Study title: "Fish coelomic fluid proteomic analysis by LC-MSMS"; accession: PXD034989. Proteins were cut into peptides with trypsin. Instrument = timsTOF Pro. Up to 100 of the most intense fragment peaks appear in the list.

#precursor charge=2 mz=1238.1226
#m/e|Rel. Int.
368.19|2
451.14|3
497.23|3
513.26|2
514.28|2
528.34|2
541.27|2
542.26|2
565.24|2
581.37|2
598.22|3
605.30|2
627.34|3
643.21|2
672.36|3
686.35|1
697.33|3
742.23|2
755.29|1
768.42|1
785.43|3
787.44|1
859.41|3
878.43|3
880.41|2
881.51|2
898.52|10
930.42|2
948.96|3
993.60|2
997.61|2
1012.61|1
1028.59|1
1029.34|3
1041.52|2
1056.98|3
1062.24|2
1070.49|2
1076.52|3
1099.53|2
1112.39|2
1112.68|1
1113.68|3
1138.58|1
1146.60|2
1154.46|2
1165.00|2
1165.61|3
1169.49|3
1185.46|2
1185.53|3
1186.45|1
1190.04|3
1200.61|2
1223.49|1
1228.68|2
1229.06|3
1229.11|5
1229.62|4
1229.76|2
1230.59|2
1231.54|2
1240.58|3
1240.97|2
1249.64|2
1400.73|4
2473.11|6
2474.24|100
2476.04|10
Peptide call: EGTASILILLTDGDPTSGETNKDK (fairly high, 90%)
Chemical formula: C104H175N27O42
Precursor error: -3.3 ppm
Explained intensity: 13%
Backbone bonds with an ion: 6 of 23
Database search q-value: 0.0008
Observed mass: 2474.231 Da
Ions assigned: {"b7": 672.36, "b8": 785.43, "y8": 878.43, "b9": 898.52, "b10-H2O": 993.60, "y10": 1076.52, "b11": 1112.68, "p-H2O^2+": 1229.11, "p-NH3^2+": 1229.62, "y12-NH3": 1231.54}